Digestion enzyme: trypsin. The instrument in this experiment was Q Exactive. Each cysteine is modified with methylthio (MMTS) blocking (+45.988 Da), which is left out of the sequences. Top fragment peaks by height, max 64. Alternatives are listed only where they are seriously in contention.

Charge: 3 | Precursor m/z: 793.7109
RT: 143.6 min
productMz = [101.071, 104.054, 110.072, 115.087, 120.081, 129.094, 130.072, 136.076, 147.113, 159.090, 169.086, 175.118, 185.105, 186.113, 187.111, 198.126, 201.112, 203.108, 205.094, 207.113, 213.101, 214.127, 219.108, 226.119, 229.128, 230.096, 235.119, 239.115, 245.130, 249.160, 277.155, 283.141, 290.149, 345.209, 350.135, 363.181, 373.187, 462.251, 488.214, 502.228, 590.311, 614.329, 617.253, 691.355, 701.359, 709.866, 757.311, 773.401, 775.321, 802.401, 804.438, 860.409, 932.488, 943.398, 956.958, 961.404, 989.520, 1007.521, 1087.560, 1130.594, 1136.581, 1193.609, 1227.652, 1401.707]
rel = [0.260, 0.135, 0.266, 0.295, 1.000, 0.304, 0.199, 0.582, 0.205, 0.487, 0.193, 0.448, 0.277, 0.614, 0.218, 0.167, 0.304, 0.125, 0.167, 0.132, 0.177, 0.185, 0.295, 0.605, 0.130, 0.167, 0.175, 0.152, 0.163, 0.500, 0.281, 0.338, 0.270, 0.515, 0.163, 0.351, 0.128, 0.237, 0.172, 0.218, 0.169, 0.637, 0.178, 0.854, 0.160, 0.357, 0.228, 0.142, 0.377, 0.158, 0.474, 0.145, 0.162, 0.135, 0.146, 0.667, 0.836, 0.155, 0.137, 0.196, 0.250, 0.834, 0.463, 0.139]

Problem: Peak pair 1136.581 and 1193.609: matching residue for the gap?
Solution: The two peaks differ by 57.028; this matches glycine (G), residue mass 57.021.

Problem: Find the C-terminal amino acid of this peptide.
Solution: R, arginine.

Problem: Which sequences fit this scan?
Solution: DPFQESAWPQGFGQLTQVGMR
Confidence in the match: 99%

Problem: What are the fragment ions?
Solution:
- imm Q, 101.071
- imm M, 104.054
- imm F, 120.081
- imm W, 159.090
- y1, 175.118
- internal PQ, 226.119
- internal PF, 245.130
- internal PQG, 283.141
- y3, 363.181
- internal PFQ, 373.187
- y4, 462.251
- b4, 488.214
- internal PFQE, 502.228
- y5, 590.311
- b5, 617.253
- y6, 691.355
- y13-NH3^2+, 701.359
- y13^2+, 709.866
- b7-H2O, 757.311
- b7, 775.321
- y7, 804.438
- y8, 932.488
- b8-H2O, 943.398
- b8, 961.404
- y9, 989.520
- y10, 1136.581
- y11, 1193.609
- y13-NH3, 1401.707

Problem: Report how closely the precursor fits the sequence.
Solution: With a calculated m/z of 793.7111, the error comes to -0.2 ppm.